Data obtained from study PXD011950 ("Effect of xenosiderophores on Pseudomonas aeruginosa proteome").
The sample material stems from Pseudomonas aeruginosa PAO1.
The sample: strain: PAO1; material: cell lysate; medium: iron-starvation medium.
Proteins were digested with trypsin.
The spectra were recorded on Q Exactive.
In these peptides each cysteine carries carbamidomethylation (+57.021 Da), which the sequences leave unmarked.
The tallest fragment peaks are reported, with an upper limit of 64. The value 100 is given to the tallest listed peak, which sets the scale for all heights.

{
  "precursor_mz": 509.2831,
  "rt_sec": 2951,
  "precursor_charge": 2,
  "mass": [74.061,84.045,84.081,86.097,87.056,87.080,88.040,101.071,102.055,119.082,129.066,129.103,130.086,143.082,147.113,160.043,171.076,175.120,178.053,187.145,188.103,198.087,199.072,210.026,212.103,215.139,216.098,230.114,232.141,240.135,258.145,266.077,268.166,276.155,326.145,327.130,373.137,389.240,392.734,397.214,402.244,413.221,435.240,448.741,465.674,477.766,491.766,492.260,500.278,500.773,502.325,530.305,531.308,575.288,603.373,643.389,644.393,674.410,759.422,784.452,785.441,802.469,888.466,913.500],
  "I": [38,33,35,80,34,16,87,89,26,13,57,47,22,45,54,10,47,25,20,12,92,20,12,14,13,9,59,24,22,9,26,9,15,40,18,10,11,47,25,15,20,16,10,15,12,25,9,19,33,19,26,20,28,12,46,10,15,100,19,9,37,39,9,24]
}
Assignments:
147.113 → y1
276.155 → y2
389.240 → y3
502.325 → y4
603.373 → y5
674.410 → y6
802.469 → y7
216.098 → b2
129.103 → y1-H2O
130.086 → y1-NH3
258.145 → y2-H2O
784.452 → y7-H2O
785.441 → y7-NH3
392.734 → y7-H2O++
198.087 → b2-H2O
199.072 → b2-NH3
326.145 → b3-H2O
327.130 → b3-NH3
87.056 → a1
188.103 → a2
500.278 → precursor-H2O++
500.773 → precursor-NH3++
187.145 → int TL-CO
212.103 → int TQ-H2O
215.139 → int TL
230.114 → int TQ
74.061 → immonium T
84.045 → immonium E-H2O
84.081 → immonium K-NH3
86.097 → immonium L/I
101.071 → immonium Q
102.055 → immonium E
Proposed sequence: NTQATLLEK
Probability: 99%
Monoisotopic mass: 1016.5502 Da | Error: +1.4 ppm | Intensity explained: 63% | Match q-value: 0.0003 | Species: Pseudomonas aeruginosa | Observed mass: 1016.552 Da
Likely also present: GAEDIQAVGR/2 at m/z 508.27, with b2 129.066, y1 175.120, y2 232.141, b4 373.137, y4 402.244, y5 530.305, y6 643.389